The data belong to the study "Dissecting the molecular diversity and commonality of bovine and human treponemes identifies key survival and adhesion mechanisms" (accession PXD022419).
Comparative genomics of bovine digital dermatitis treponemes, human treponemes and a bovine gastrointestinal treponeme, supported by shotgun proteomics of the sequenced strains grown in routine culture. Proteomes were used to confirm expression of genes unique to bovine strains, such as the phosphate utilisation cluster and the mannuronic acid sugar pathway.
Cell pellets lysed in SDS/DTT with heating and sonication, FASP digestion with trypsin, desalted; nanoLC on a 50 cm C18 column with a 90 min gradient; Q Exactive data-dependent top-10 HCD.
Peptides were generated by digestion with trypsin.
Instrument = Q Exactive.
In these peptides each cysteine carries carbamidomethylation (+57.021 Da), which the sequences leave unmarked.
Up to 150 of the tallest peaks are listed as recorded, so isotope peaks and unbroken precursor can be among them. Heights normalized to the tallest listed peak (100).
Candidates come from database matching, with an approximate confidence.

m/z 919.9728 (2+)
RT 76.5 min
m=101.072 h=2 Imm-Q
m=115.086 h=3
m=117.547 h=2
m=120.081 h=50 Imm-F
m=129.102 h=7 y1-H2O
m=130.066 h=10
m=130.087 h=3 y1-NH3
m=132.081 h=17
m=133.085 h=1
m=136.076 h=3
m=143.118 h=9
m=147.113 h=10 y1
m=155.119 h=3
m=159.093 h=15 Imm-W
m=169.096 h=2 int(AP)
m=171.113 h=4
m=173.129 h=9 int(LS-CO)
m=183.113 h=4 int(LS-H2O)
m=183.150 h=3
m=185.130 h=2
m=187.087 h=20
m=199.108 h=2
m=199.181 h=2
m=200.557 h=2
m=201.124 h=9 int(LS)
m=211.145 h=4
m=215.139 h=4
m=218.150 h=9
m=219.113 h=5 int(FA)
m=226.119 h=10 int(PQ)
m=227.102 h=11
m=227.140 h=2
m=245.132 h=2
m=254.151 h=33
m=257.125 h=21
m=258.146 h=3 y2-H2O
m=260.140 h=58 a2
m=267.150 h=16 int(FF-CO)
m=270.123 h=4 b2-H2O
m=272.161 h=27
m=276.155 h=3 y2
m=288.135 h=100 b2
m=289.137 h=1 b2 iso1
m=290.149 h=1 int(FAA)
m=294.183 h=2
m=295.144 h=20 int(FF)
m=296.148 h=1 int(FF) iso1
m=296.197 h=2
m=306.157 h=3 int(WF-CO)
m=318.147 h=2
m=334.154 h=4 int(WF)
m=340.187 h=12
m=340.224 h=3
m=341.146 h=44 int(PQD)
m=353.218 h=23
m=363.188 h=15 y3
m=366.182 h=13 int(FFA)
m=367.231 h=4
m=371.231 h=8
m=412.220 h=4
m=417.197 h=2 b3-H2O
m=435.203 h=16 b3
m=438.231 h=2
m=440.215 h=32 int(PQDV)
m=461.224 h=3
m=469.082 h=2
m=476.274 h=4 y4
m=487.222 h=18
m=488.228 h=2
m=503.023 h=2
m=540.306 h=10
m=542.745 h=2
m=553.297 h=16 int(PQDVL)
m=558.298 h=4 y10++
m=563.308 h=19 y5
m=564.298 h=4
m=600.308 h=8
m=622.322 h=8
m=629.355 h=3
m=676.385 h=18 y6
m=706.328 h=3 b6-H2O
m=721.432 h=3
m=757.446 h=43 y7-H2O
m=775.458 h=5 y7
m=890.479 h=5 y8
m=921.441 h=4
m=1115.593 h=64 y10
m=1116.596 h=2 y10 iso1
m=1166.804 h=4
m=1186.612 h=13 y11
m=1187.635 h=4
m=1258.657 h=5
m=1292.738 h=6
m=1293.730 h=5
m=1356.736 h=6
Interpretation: TWFFAAPQDVLSLSEK (prob. 99%)
Chemical formula: C87H127N19O25
Explained intensity: 65%
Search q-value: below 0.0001
Order not fixed by the main ion series: T1-W2, F4-A5, P7-Q8